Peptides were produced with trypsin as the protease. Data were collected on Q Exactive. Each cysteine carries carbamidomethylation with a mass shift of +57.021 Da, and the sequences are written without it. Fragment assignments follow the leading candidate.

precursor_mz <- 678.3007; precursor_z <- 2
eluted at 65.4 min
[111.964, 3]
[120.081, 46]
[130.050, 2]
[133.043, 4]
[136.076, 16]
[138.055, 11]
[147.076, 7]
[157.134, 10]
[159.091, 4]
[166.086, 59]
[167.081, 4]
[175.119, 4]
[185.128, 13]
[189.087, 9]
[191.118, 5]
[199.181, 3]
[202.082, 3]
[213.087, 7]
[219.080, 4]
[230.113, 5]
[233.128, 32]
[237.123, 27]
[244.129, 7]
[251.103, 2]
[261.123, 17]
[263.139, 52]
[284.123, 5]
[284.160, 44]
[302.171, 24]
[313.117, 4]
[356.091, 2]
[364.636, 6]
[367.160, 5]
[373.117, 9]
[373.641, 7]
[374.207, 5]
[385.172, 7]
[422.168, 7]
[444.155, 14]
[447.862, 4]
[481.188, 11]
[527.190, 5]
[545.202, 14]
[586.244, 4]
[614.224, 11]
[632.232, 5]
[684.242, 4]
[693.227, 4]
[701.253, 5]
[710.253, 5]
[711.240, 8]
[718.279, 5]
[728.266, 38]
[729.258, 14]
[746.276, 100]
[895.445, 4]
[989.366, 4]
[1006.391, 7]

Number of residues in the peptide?
Number of residues: 12.

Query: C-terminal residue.
Phenylalanine, F.

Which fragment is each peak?
166.086: y1 +F, 237.123: y2 +A, 373.117: b3 +CPD, 444.155: b4 +A, 545.202: b5 +T, 632.232: b6 +S, 746.276: b7 +N, 1006.391: b9 +PY, 527.190: b5-18, 614.224: b6-18, 728.266: b7-18, 989.366: b9-17, 133.043: a1, 718.279: a7, 157.134: internal LA-28, 185.128: internal LA, 189.087: internal TS, 202.082: internal SN, 213.087: internal PD, 233.128: internal PY-28, 261.123: internal PY, 284.123: internal PDA, 374.207: internal PYL, 385.172: internal PDAT, 586.244: internal PDATSN, 120.081: imm. F, 136.076: imm. Y

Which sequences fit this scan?
CPDATSNPYLAF - 0.99

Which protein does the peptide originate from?
Glutamine synthetase (Synpcc7942_2156, Q31L83), residues 364 to 375; number of other genes with the same peptide: 2.